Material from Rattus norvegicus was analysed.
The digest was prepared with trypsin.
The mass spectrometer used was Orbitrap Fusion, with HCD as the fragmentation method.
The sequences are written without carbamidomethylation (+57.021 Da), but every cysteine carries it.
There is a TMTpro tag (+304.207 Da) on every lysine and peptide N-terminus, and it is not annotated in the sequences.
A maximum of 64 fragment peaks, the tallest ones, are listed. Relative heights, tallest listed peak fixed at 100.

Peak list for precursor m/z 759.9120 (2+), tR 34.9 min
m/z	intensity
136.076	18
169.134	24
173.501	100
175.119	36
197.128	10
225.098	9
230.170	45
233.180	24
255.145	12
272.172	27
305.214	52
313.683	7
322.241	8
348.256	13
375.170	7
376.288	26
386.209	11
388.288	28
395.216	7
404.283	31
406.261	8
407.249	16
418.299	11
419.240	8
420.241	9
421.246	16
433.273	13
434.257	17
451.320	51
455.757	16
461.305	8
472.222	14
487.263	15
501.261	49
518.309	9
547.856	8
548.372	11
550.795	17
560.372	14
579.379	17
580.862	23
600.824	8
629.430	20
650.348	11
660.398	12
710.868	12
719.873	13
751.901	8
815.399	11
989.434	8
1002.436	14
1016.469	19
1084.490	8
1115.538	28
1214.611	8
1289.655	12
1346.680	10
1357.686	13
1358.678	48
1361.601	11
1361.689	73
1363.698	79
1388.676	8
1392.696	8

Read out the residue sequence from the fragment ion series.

The precursor is at m/z 759.9120, its charge is 2+, and its neutral mass is 1517.809 Da.

y series, reading in from the C-terminus, initial value water plus a proton (19.018):
y1 175.119: +156.101 = R
y2 272.172: +97.053 = P
y3 419.240: +147.068 = F
y4 518.309: +99.069 = V
y6 815.399: +297.090 = a gap (could be C(+57.02) + H, in either order)
y8 1016.469: +201.070 = a gap (could be N + S, in either order)
y9 1115.538: +99.069 = V
MH+ exceeds the last y ion by 403.28, corresponding to V with the terminal +304.21

The steps fix VV(201.070 Da)(297.090 Da)VFPR, where a mass stands for residues that they leave open.

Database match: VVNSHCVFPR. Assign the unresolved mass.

Gap 201.070 -> NS (201.075)
Gap 297.090 -> HC(cam) (297.090)
The peptide's calculated mass is 1517.810 Da.

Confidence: near certain
Explained peaks: 305.214 [cleaved tag], 501.261 [b6^2], 175.119 [y1], 404.283 [b1], 1115.538 [y9], 272.172 [y2], 376.288 [a1], 1016.469 [y8], 550.795 [b7^2], 421.246 [b5^2], 255.145 [y2-NH3], 815.399 [y6], 518.309 [y4], 419.240 [y3]